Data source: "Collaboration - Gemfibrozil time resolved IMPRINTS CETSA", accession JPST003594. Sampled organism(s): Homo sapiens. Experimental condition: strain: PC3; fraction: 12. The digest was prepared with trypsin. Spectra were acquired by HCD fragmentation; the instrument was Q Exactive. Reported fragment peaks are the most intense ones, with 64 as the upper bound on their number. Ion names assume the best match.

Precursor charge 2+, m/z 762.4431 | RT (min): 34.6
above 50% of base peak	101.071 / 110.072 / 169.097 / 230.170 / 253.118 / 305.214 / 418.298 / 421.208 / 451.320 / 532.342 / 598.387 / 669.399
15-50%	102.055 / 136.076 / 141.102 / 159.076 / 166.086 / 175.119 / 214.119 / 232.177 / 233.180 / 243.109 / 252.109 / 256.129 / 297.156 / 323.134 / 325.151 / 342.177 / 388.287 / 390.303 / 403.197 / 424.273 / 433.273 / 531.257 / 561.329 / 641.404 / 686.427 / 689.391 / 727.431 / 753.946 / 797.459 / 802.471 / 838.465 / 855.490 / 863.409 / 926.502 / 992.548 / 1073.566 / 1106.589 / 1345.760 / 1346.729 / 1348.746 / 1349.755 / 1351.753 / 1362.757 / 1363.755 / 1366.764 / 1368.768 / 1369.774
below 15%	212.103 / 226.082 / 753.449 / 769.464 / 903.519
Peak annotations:
m/z 451.320: y1 +K(+304.21)
m/z 598.387: y2 +F
m/z 727.431: y3 +E
m/z 855.490: y4 +Q
m/z 992.548: y5 +H
m/z 1106.589: y6 +N
m/z 418.298: b1 +(+304.21)-L
m/z 532.342: b2 +N
m/z 669.399: b3 +H
m/z 797.459: b4 +Q
m/z 926.502: b5 +E
m/z 1073.566: b6 +F
m/z 838.465: y4-NH3
m/z 390.303: a1
m/z 641.404: a3
m/z 769.464: a4
m/z 101.071: imm(Q)
m/z 102.055: imm(E)
m/z 110.072: imm(H)
m/z 305.214: intact tag
Hits:
1) (+304.21)-LNHQEFK(+304.21): almost certain
Modified residues: a TMTpro tag on the N-terminus and a TMTpro tag on K7 | Molecular formula: C57[13C]14H112N14[15N]4O18 | Calculated monoisotopic mass: 1522.8753 Da | Error: -2.4 ppm | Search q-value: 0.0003 | Source protein: Spectrin alpha chain, non-erythrocytic 1 (SPTAN1, Q13813) | Protein's organism: Homo sapiens | Order not shown by the fragments: none